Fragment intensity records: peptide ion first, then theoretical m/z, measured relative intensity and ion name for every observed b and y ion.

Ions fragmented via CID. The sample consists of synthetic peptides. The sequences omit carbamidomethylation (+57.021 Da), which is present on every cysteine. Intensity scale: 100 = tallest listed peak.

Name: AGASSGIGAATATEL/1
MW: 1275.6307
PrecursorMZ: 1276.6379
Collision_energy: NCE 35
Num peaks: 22
362.1922 1 y3
374.1670 1 b5
431.1885 1 b6
433.2293 1 y4
534.2770 3 y5
544.2725 8 b7
601.2940 5 b8
605.3141 3 y6
672.3311 22 b9
676.3512 3 y7
733.3727 26 y8
743.3682 30 b10
844.4159 28 b11
846.4567 7 y9
903.4782 19 y10
915.4531 42 b12
990.5102 13 y11
1016.5007 32 b13
1077.5422 12 y12
1145.5433 100 b14
1148.5793 6 y13
1205.6008 1 y14

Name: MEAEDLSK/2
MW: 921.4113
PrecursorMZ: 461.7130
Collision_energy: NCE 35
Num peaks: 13
147.1128 1 y1
234.1448 4 y2
261.0904 36 b2
296.1529 1 y5 2+
332.1275 6 b3
347.2289 10 y3
396.1927 1 y7 2+
576.1970 3 b5
591.2985 9 y5
662.3356 100 y6
689.2811 1 b6
776.3131 1 b7
791.3781 27 y7

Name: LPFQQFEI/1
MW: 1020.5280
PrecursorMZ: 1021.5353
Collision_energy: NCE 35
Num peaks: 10
358.2125 2 b3
408.2129 1 y3
486.2711 19 b4
536.2715 5 y4
614.3297 40 b5
664.3301 6 y5
761.3981 42 b6
811.3985 5 y6
890.4407 100 b7
908.4512 28 y7

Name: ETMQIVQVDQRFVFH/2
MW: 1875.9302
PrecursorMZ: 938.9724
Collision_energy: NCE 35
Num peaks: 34
303.1452 26 y2
362.1380 2 b3
402.2136 6 y3
490.1966 5 b4
524.2722 1 y8 2+
549.2820 7 y4
588.3015 2 y9 2+
603.2807 15 b5
637.8356 3 y10 2+
664.8350 8 b11 2+
694.3777 7 y11 2+
702.3491 11 b6
705.3831 16 y5
738.3692 8 b12 2+
758.4070 12 y12 2+
787.9034 5 b13 2+
823.9272 19 y13 2+
830.4077 9 b7
833.4417 100 y6
861.4376 5 b14 2+
874.4510 17 y14 2+
948.4686 28 y7
1044.5031 12 b9
1047.5370 33 y8
1172.5616 2 b10
1175.5956 55 y9
1274.6641 46 y10
1328.6627 11 b11
1387.7480 11 y11
1475.7311 10 b12
1515.8066 2 y12
1574.7996 80 b13
1646.8472 1 y13
1721.8679 52 b14

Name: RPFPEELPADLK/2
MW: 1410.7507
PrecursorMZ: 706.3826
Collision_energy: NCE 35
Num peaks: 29
254.1611 5 b2
260.1969 28 y2
375.2238 3 y3
401.2296 2 b3
435.2294 1 b7 2+
446.2609 1 y4
457.7451 1 y8 2+
483.7558 1 b8 2+
498.2823 1 b4
506.2715 1 y9 2+
519.2744 1 b9 2+
543.3137 19 y5
576.7878 5 b10 2+
579.8057 1 y10 2+
627.3250 6 b5
628.3321 2 y11 2+
633.3299 2 b11 2+
656.3978 12 y6
756.3675 17 b6
785.4404 3 y7
869.4516 37 b7
914.4829 1 y8
966.5043 1 b8
1011.5357 5 y9
1037.5415 7 b9
1152.5684 100 b10
1158.6041 3 y10
1255.6569 5 y11
1265.6525 19 b11

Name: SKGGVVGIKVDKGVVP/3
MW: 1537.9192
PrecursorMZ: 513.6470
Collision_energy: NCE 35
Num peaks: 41
215.1264 2 b5 2+
215.1390 2 y2
216.1343 5 b2
264.6606 1 b6 2+
273.1557 1 b3
293.1714 1 b7 2+
314.2074 1 y3
330.1772 1 b4
349.7134 1 b8 2+
357.2133 1 y7 2+
371.2289 1 y4
413.7609 1 b9 2+
421.2607 2 y8 2+
429.2456 2 b5
463.2951 2 b10 2+
477.8028 1 y9 2+
499.3239 3 y5
520.8086 3 b11 2+
528.3140 2 b6
555.8477 1 y11 2+
584.8561 6 b12 2+
585.3355 6 b7
605.3819 11 y12 2+
613.3668 1 b13 2+
614.3508 2 y6
633.8926 3 y13 2+
662.4034 59 y14 2+
662.9010 59 b14 2+
698.4196 7 b8
712.4352 100 b15 2+
713.4192 18 y7
726.4509 5 y15 2+
826.5145 1 b9
841.5142 1 y8
925.5829 1 b10
954.5983 1 y9
1011.6197 1 y10
1040.6099 1 b11
1110.6881 1 y11
1168.7048 1 b12
1209.7566 1 y12

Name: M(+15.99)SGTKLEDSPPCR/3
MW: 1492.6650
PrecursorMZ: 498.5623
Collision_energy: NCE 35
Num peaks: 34
175.1190 13 y1
216.6048 4 y3 2+
235.0747 21 b2
261.1230 17 b5 2+
265.1312 100 y4 2+
292.0962 3 b3
308.6472 21 y5 2+
317.6651 3 b6 2+
335.1496 7 y2
366.1607 11 y6 2+
382.1864 23 b7 2+
393.1439 13 b4
432.2024 89 y3
439.6998 21 b8 2+
483.2159 71 b9 2+
487.2240 69 y8 2+
521.2388 6 b5
529.2551 89 y4
531.7422 16 b10 2+
551.2715 11 y9 2+
580.2686 5 b11 2+
601.7953 13 y10 2+
616.2872 33 y5
630.3061 82 y11 2+
634.3229 11 b6
660.2839 5 b12 2+
673.8221 58 y12 2+
731.3141 24 y6
763.3655 9 b7
860.3567 3 y7
878.3924 6 b8
965.4244 16 b9
973.4407 1 y8
1062.4772 1 b10

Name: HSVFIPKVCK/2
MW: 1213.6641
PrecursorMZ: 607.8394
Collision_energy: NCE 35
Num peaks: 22
225.0982 51 b2
307.1435 28 y2
316.1834 7 y5 2+
324.1666 21 b3
341.1896 6 b6 2+
405.2371 11 b7 2+
406.2119 19 y3
446.2597 10 y7 2+
454.7713 6 b8 2+
471.2350 85 b4
534.7866 36 b9 2+
539.3099 46 y9 2+
584.3191 100 b5
631.3596 88 y5
681.3719 10 b6
744.4437 29 y6
809.4669 13 b7
891.5121 85 y7
908.5353 14 b8
990.5805 77 y8
1068.5659 21 b9
1077.6125 42 y9

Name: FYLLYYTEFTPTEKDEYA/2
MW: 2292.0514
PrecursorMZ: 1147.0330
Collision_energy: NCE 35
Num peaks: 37
382.1609 1 y3
424.2231 7 b3
497.1878 2 y4
537.3071 5 b4
625.2828 13 y5
665.2959 1 y11 2+
700.3705 28 b5
754.3254 5 y6
797.3514 1 y13 2+
855.3730 3 y7
863.4338 35 b6
878.8831 2 y14 2+
898.9427 3 b14 2+
935.4251 7 y15 2+
952.4258 100 y8
956.4562 16 b15 2+
964.4815 34 b7
991.9671 2 y16 2+
1020.9775 94 b16 2+
1053.4735 50 y9
1073.4988 2 y17 2+
1093.5240 61 b8
1102.5092 86 b17 2+
1200.5419 24 y10
1240.5925 22 b9
1329.5845 15 y11
1341.6401 45 b10
1430.6322 21 y12
1438.6929 1 b11
1539.7406 3 b12
1593.6956 23 y13
1668.7832 8 b13
1756.7588 11 y14
1796.8782 4 b14
1869.8429 4 y15
1911.9052 4 b15
1982.9270 1 y16

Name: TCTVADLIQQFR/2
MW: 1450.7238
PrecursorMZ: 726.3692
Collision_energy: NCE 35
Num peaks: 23
262.0856 12 b2
322.1874 22 y2
363.1333 7 b3
450.2459 42 y3
460.2534 1 y7 2+
462.2017 9 b4
533.2388 7 b5
545.3062 1 y9 2+
578.3045 100 y4
648.2657 11 b6
675.8453 3 y11 2+
691.3886 48 y5
761.3498 14 b7
804.4727 21 y6
874.4339 38 b8
919.4996 50 y7
990.5367 73 y8
1002.4924 17 b9
1089.6051 17 y9
1130.5510 16 b10
1190.6528 32 y10
1277.6195 12 b11
1350.6835 1 y11

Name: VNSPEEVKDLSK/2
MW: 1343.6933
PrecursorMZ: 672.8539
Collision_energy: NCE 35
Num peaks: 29
214.1186 6 b2
234.1448 5 y2
301.1506 9 b3
345.2133 1 y6 2+
347.2289 15 y3
398.2034 1 b4
409.7346 1 y7 2+
442.2296 1 b8 2+
462.2558 13 y4
474.2558 2 y8 2+
522.7822 45 y9 2+
527.2460 2 b5
556.2852 1 b10 2+
566.2982 100 y10 2+
590.3508 14 y5
599.8011 2 b11 2+
623.3197 29 y11 2+
656.2886 18 b6
689.4192 9 y6
755.3570 5 b7
818.4618 10 y7
883.4520 1 b8
947.5044 6 y8
998.4789 16 b9
1044.5571 54 y9
1111.5630 8 b10
1131.5892 20 y10
1198.5950 7 b11
1245.6321 1 y11

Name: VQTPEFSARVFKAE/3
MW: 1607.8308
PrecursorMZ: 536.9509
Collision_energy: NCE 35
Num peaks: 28
219.0975 1 y2
228.1343 14 b2
329.1819 7 b3
347.1925 1 y3
375.2189 1 y6 2+
410.7374 1 y7 2+
454.2534 1 y8 2+
494.2609 1 y4
527.7877 3 y9 2+
555.2773 1 b5
558.2958 1 b10 2+
592.3090 2 y10 2+
593.3293 1 y5
631.8300 1 b11 2+
640.8353 50 y11 2+
691.3591 100 y12 2+
695.8775 1 b12 2+
702.3457 1 b6
731.3961 1 b13 2+
749.4304 1 y6
755.3884 2 y13 2+
789.3777 1 b7
820.4676 1 y7
907.4996 1 y8
1054.5680 1 y9
1115.5844 1 b10
1183.6106 1 y10
1262.6528 1 b11